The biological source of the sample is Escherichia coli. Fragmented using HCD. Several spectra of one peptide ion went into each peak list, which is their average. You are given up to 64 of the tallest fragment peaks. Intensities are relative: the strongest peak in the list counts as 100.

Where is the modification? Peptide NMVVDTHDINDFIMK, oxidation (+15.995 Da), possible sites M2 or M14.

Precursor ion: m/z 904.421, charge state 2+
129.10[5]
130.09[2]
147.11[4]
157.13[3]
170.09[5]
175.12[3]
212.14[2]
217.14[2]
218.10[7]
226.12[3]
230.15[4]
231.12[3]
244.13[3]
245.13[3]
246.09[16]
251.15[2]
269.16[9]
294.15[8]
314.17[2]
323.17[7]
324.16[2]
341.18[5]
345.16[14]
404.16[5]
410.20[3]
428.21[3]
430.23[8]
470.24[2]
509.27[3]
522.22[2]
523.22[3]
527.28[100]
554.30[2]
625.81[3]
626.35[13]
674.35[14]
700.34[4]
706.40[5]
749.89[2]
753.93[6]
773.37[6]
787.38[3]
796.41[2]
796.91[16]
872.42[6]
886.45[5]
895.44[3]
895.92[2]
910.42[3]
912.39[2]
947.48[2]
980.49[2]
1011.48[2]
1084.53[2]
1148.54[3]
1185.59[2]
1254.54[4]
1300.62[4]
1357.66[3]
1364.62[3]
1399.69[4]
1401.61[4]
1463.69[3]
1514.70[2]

M14 is the site: NMVVDTHDINDFIM(+15.99)K. b2 at 246.09, y2 at 294.15 and b3 at 345.16: consistent with M14, not with M2.

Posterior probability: 99%
Ions assigned: 246.09 b2 | 345.16 b3 | 294.15 y2 | 218.10 a2 | 773.37 y13-NH3^2 | 872.42 precursor-CH4SO^2 | 129.10 y1-H2O | 230.15 y2-CH4SO | 1254.54 b11 | 147.11 y1 | 1401.61 b12 | 1399.69 y12-CH4SO | 1300.62 y11-CH4SO | 1364.62 y11 | 1463.69 y12 | 523.22 int. DFIM(+15.99) | 1148.54 y9 | 554.30 y4 | 1514.70 b13 | 912.39 b8 | 1011.48 y8 | 947.48 y8-CH4SO | 1084.53 y9-CH4SO | 130.09 y1-NH3 | 1185.59 y10-CH4SO | 314.17 int. VVD